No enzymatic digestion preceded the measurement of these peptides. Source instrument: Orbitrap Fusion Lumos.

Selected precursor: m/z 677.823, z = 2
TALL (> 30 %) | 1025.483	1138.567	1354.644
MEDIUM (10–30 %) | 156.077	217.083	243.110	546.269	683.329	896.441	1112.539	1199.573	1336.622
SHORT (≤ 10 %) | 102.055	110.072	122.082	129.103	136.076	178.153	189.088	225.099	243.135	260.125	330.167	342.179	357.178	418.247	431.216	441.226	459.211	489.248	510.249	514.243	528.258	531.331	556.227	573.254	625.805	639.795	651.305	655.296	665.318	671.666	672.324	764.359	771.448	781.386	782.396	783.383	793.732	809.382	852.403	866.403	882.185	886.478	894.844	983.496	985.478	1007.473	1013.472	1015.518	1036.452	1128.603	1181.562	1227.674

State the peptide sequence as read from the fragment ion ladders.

The 2+ precursor at m/z 677.823 corresponds to a neutral mass of 1353.631 Da.

Start at 19.018 (water plus a proton) and follow the y series from the C-terminus:
y1 156.077: +137.059 = H
y2 243.110: +87.033 = S
y3 342.179: +99.069 = V
y4 489.248: +147.069 = F
y5 546.269: +57.021 = G
y6 683.329: +137.060 = H
y7 782.396: +99.067 = V
y8 896.441: +114.045 = N
y9 1025.483: +129.042 = E
y10 1138.567: +113.084 = L/I
Subtracting the last y ion from MH+: 216.07 = a gap that could be D + T, or E + S

b series from the N-terminal end, starting value H+ (1.007):
b2 217.083: +216.076 = a gap that could be C + L/I, or D + T, or E + S
b3 330.167: +113.084 = L/I
b4 459.211: +129.044 = E
b5 573.254: +114.043 = N
b6 672.324: +99.070 = V
b7 809.382: +137.058 = H
b8 866.403: +57.021 = G
b9 1013.472: +147.069 = F
b10 1112.539: +99.067 = V
b11 1199.573: +87.034 = S
Subtract the last b ion from the whole peptide (MH+, less water): 137.06 = H

Reading, N- to C-terminus: [216.076]LENVHGFVSH (unresolved stretches are given as masses). Any L could be I.

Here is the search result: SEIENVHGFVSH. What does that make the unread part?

- SE: calculated 216.075, observed 216.076
Peptide mass: 1353.631 Da (calculated).

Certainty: almost certain
Fragment annotation:
| m/z | ion |
|---|---|
| 102.055 | immonium E |
| 110.072 | immonium H |
| 156.077 | y1 |
| 189.088 | a2 |
| 217.083 | b2 |
| 225.099 | y2-18 |
| 243.110 | y2 |
| 243.135 | int(EI) |
| 330.167 | b3 |
| 342.179 | y3 |
| 357.178 | int(IEN) |
| 431.216 | a4 |
| 441.226 | int(VHGF) |
| 459.211 | b4 |
| 489.248 | y4 |
| 528.258 | y5-18 |
| 546.269 | y5 |
| 556.227 | b5-17 |
| 573.254 | b5 |
| 655.296 | b6-17 |
| 665.318 | y6-18 |
| 672.324 | b6 |
| 683.329 | y6 |
| 781.386 | a7 |
| 782.396 | y7 |
| 809.382 | b7 |
| 866.403 | b8 |
| 896.441 | y8 |
| 985.478 | a9 |
| 1007.473 | y9-18 |
| 1013.472 | b9 |
| 1025.483 | y9 |
| 1112.539 | b10 |
| 1138.567 | y10 |
| 1181.562 | b11-18 |
| 1199.573 | b11 |
| 1354.644 | p |